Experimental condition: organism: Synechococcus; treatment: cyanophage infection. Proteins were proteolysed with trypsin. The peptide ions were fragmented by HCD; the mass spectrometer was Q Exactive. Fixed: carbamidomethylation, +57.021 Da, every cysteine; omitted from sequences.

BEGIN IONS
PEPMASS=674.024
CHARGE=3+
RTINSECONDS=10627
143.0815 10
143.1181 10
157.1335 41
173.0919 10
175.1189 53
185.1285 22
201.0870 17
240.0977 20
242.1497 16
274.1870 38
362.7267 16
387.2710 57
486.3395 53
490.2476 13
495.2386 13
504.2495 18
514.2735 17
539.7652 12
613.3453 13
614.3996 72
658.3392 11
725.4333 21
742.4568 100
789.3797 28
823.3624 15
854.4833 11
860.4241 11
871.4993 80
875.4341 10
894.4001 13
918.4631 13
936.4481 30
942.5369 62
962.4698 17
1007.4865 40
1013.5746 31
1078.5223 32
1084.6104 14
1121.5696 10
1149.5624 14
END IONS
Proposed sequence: ALTDKEMFAAAEQQVLVR - 99%
Formula: C88H146N24O28S; Cleavages seen: 13 of 17; Precursor neutral mass: 2019.050 Da
Fragment annotation: 143.0815 = internal AA, 157.1335 = a2, 173.0919 = internal AE-CO, 175.1189 = y1, 185.1285 = b2, 201.0870 = internal AE, 274.1870 = y2, 387.2710 = y3, 486.3395 = y4, 495.2386 = b9-H2O^2+, 504.2495 = b9^2+, 539.7652 = b10^2+, 614.3996 = y5, 658.3392 = b6, 725.4333 = y6-NH3, 742.4568 = y6, 789.3797 = b7, 871.4993 = y7, 918.4631 = y16^2+, 936.4481 = b8, 942.5369 = y8, 1007.4865 = b9, 1013.5746 = y9, 1078.5223 = b10, 1084.6104 = y10, 1121.5696 = a11, 1149.5624 = b11